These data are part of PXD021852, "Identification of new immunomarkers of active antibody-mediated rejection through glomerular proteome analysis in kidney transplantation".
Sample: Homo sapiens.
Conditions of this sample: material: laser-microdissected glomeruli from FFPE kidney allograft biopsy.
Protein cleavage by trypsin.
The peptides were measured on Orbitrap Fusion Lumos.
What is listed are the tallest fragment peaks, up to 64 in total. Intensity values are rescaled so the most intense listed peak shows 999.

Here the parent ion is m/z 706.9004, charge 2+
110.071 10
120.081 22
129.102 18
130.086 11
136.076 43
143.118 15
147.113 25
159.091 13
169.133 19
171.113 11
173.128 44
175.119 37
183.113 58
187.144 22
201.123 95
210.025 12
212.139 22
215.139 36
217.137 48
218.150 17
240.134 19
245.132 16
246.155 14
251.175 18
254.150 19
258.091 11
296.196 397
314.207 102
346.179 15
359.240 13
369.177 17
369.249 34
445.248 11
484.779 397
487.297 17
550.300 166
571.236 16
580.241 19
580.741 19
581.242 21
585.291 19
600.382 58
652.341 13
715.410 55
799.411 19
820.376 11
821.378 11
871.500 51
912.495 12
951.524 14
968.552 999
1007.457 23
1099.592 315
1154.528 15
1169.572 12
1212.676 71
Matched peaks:
m/z 175.119: y1 +R
m/z 246.155: y2 +A
m/z 359.240: y3 +L
m/z 487.297: y4 +Q
m/z 600.382: y5 +I
m/z 715.410: y6 +D
m/z 871.500: y7 +K(+27.99)
m/z 968.552: y8 +P
m/z 484.779: y8^2+
m/z 1099.592: y9 +M
m/z 550.300: y9^2+
m/z 1212.676: y10 +I
m/z 201.123: b2 +VT
m/z 314.207: b3 +I
m/z 445.248: b4 +M
m/z 951.524: y8-17
m/z 183.113: b2-18
m/z 296.196: b3-18
m/z 173.128: a2
m/z 187.144: TI-28 internal
m/z 215.139: TI internal
m/z 217.137: IM-28 internal
m/z 245.132: IM internal
m/z 254.150: PK(+27.99) internal
m/z 346.179: TIM internal
m/z 369.177: PK(+27.99)D internal
Proposed sequence: VTIMPK(+27.99)DIQLAR [probable, 90%]
Modifications: formylation on K6 | Error: +0.4 ppm | Intensity explained: 85%